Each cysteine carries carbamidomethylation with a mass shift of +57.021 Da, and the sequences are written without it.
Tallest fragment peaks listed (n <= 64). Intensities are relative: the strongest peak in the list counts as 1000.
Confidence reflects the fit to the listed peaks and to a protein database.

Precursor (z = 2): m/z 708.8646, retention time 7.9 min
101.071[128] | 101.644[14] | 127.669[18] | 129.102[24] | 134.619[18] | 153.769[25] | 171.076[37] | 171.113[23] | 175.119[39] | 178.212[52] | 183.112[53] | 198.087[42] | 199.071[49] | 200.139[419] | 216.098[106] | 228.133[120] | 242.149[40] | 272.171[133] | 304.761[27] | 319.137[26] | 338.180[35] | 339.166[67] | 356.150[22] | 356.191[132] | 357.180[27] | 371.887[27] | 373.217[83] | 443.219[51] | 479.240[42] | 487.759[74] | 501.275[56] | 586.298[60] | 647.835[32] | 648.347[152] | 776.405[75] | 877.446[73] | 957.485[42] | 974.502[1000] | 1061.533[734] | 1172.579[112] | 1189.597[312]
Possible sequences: {"NLQSPTQFQTPR": "99%"}
Modifications: none
Chemical formula: C61H97N19O20
Theoretical neutral mass: 1415.7157 Da
Precursor mass error: -0.8 ppm
Matched intensity: 90%
Cleavages seen: 10 of 11
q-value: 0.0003
Observed mass: 1415.715 Da
Residues the ladder does not order: N1-L2
Fragment annotation:
mz,ion
974.502,y8
1061.533,y9
200.139,a2
1189.597,y10
648.347,y5
272.171,y2
356.191,b3
101.071,Imm-Q
228.133,b2
1172.579,y10-NH3
216.098,int(QS)
373.217,y3
776.405,y6
487.759,y8++
877.446,y7
339.166,b3-NH3
586.298,y10-H2O++
501.275,y4
443.219,b4
479.240,y8-NH3++
957.485,y8-NH3
198.087,int(QS-H2O)
242.149,int(LQ)
175.119,y1
338.180,b3-H2O

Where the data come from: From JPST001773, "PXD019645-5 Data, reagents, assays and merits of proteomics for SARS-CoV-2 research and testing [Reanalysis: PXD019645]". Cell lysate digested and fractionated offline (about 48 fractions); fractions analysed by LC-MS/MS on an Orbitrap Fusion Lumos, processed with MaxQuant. Protease: trypsin. Mass spectrometer used: Orbitrap Fusion Lumos.